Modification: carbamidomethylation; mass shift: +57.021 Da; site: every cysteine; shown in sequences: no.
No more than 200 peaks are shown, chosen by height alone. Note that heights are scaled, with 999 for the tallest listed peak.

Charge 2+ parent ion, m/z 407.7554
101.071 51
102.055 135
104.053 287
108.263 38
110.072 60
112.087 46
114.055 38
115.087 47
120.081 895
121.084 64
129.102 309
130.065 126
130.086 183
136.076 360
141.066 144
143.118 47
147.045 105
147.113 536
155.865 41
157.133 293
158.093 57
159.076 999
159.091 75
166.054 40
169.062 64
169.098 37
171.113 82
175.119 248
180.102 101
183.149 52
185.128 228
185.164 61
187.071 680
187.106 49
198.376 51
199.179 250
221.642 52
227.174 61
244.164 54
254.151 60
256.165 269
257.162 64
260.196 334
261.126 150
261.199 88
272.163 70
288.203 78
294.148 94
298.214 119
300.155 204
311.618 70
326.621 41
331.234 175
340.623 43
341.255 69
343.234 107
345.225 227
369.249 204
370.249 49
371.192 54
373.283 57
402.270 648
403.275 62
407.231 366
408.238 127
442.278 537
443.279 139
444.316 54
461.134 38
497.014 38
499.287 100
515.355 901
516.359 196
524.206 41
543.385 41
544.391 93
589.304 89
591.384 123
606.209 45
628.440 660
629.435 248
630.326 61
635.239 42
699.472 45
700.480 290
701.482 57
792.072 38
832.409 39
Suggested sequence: DALLAALK, firm
PTMs: none; Chemical formula: C37H67N9O11; Precursor mass error: +0.3 ppm; Precursor neutral mass: 813.496 Da
Assignments: 129.102 = y1-H2O+ | 130.086 = y1-NH3+ | 147.113 = y1+ | 157.133 = internal AL-CO | 159.076 = a2+ | 169.062 = b2-H2O+ | 185.128 = internal AL | 187.071 = b2+ | 199.179 = internal LL-CO | 227.174 = internal LL | 256.165 = internal LAA | 260.196 = y2+ | 261.199 = y2+ iso1 | 272.163 = a3+ | 298.214 = internal ALL | 300.155 = b3+ | 331.234 = y3+ | 369.249 = internal ALLA | 370.249 = internal ALLA iso1 | 402.270 = y4+ | 403.275 = y4+ iso1 | 515.355 = y5+ | 516.359 = y5+ iso1 | 628.440 = y6+ | 699.472 = y7+

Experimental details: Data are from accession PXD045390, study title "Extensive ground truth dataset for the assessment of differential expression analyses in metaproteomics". Enzyme: trypsin. How were the spectra acquired? On Orbitrap Exploris 480, using HCD.